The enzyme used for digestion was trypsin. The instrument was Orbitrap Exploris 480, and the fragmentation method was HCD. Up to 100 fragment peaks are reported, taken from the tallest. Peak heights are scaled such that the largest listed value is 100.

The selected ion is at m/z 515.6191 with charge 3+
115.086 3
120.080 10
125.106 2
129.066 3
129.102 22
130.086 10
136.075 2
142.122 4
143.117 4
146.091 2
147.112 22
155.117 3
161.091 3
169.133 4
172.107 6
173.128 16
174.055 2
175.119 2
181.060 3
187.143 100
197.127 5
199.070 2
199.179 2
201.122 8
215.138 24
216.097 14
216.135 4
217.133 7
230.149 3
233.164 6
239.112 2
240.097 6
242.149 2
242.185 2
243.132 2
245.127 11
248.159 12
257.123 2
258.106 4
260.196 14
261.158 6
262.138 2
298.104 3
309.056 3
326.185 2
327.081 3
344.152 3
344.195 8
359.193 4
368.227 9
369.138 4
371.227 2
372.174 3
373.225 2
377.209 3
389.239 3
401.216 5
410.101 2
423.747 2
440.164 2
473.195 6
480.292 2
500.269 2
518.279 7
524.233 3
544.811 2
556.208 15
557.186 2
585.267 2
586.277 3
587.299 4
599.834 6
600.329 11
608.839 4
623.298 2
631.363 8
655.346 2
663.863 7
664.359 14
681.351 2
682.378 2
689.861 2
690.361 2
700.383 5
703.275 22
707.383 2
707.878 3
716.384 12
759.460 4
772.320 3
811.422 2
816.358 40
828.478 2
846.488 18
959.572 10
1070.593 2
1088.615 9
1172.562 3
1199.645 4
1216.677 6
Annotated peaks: 129.10 (y1-18), 130.09 (y1-17), 147.11 (y1), 173.13 (a2), 201.12 (b2), 242.19 (y2-18), 260.20 (y2), 344.15 (int(SQQ)), 371.23 (y3-18), 372.17 (int(IEE)), 389.24 (y3), 423.75 (y7(2+)), 473.20 (int(SQQE)), 480.29 (y8(2+)), 500.27 (y4-18), 518.28 (y4), 544.81 (y9(2+)), 586.28 (b5), 599.83 (y10-18(2+)), 600.33 (y10-17(2+)), 608.84 (y10(2+)), 631.36 (y5), 663.86 (y11-18(2+)), 664.36 (y11-17(2+)), 681.35 (b6-18), 707.38 (y12-18(2+)), 707.88 (y12-17(2+)), 716.38 (y12(2+)), 759.46 (y6), 828.48 (y7-18), 846.49 (y7), 959.57 (y8), 1088.62 (y9), 1199.65 (y10-17), 1216.68 (y10)
Peptide: LSQQEISKIEELK, firm
PTMs: none; Chemical formula: C67H117N17O24; Precursor mass error: -6.6 ppm; Neutral mass: 1543.835 Da